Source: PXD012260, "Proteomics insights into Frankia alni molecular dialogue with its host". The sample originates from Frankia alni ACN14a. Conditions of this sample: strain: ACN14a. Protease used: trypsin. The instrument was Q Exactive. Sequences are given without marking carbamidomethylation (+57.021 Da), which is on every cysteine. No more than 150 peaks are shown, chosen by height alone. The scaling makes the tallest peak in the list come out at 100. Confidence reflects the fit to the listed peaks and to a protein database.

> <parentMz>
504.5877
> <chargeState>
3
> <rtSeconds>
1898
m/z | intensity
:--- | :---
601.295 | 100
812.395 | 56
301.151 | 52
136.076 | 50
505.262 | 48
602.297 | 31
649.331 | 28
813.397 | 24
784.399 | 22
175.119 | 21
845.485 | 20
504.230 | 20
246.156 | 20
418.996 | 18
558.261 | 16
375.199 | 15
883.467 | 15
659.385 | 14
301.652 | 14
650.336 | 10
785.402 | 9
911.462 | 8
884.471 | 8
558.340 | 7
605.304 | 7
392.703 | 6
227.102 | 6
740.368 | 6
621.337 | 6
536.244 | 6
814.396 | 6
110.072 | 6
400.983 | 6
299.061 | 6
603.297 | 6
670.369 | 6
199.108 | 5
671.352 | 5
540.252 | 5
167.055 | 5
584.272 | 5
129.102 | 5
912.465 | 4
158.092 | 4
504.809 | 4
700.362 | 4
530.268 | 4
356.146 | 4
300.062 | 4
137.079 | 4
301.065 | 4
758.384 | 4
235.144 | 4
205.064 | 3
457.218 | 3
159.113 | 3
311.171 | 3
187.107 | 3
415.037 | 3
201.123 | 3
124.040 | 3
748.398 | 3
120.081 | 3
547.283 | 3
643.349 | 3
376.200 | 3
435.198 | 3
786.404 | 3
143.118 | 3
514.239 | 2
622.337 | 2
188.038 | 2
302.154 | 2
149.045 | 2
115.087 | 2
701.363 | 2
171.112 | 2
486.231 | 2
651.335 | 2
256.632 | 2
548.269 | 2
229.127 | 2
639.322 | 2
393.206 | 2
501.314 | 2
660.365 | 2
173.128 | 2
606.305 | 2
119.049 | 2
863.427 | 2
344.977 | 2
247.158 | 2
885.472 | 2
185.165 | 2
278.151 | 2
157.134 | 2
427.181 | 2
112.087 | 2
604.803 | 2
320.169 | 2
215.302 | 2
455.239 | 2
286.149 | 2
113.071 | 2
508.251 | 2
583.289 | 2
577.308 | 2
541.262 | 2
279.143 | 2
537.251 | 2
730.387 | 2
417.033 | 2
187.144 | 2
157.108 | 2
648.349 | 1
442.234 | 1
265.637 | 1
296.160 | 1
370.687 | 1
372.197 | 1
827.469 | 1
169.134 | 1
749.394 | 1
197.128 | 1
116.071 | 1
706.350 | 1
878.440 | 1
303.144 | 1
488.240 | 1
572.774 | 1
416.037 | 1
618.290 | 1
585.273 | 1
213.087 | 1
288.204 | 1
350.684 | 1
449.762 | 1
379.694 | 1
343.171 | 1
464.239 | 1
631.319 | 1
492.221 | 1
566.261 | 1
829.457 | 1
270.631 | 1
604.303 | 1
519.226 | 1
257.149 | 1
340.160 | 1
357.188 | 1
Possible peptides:
1. YRDTLYVPEEAR, probability 99%
Modified residues: none
Mass error: -0.2 ppm
Share of listed intensity explained: 63%
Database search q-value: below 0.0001
Protein match: site-specific DNA-methyltransferase (adenine-specific) (FRAAL4992, Q0RFV7)
Location: 79-90
Organism: Frankia alni
Stretches of unproven order: Y1-R2, P8-E9
Annotation:
112.087,imm(R-NH3)
136.076,imm(Y)
137.079,imm(Y) iso1
157.108,y1-H2O
158.092,y1-NH3
169.134,internal VP-CO
175.119,y1
197.128,internal VP
199.108,internal PE-CO
227.102,internal PE
229.127,y2-NH3
246.156,y2
247.158,y2 iso1
301.151,y5^2
301.652,y5^2 iso1
302.154,y5^2 iso2
303.144,b2-NH3
320.169,b2
350.684,y6^2
356.146,internal PEE
357.188,y3-H2O
375.199,y3
376.200,y3 iso1
427.181,internal PEEA
435.198,b3
486.231,y4-H2O
508.251,a4
519.226,b4-NH3
536.244,b4
537.251,b4 iso1
583.289,y5-H2O
584.272,y5-NH3
585.273,y5-NH3 iso1
601.295,y5
602.297,y5 iso1
603.297,y5 iso2
604.303,y5 iso3
621.337,a5
622.337,a5 iso1
631.319,b5-H2O
649.331,b5
650.336,b5 iso1
651.335,b5 iso2
700.362,y6
701.363,y6 iso1
784.399,a6
785.402,a6 iso1
786.404,a6 iso2
812.395,b6
813.397,b6 iso1
814.396,b6 iso2
863.427,y7
883.467,a7
884.471,a7 iso1
885.472,a7 iso2
911.462,b7
912.465,b7 iso1